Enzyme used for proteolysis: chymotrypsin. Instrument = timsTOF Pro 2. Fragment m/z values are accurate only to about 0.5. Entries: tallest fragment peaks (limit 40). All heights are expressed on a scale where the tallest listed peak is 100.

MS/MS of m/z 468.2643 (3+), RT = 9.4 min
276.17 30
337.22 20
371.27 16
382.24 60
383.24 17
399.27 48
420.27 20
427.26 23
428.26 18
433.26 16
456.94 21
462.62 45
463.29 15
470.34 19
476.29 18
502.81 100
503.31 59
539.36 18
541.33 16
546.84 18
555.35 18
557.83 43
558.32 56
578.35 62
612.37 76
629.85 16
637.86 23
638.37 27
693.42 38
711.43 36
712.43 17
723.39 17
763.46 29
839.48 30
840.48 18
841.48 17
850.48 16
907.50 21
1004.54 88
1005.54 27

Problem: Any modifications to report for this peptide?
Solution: Nope.

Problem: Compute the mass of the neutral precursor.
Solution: Using (m/z − 1.00728) × 3, the mass is 1401.771 Da.

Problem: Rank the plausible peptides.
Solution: {"KAAQPGSGKGKVQF": "99%"}

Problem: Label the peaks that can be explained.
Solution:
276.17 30 y2-H2O or b9^3
337.22 20 ?
371.27 16 a4
382.24 60 y7^2
383.24 17 ?
399.27 48 b4
420.27 20 ?
427.26 23 ?
428.26 18 ?
433.26 16 ?
456.94 21 ?
462.62 45 prec-H2O^3
463.29 15 ?
470.34 19 ?
476.29 18 ?
502.81 100 y10^2
503.31 59 ?
539.36 18 ?
541.33 16 ?
546.84 18 ?
555.35 18 b12^2
557.83 43 ?
558.32 56 ?
578.35 62 y5
612.37 76 ?
629.85 16 ?
637.86 23 y13^2
638.37 27 ?
693.42 38 ?
711.43 36 ?
712.43 17 ?
723.39 17 ?
763.46 29 y7
839.48 30 ?
840.48 18 ?
841.48 17 ?
850.48 16 y8
907.50 21 y9
1004.54 88 y10
1005.54 27 y10 isotope

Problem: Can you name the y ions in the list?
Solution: y5, y7, y8, y9, y10 and y13.

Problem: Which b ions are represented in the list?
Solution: b4 and b12.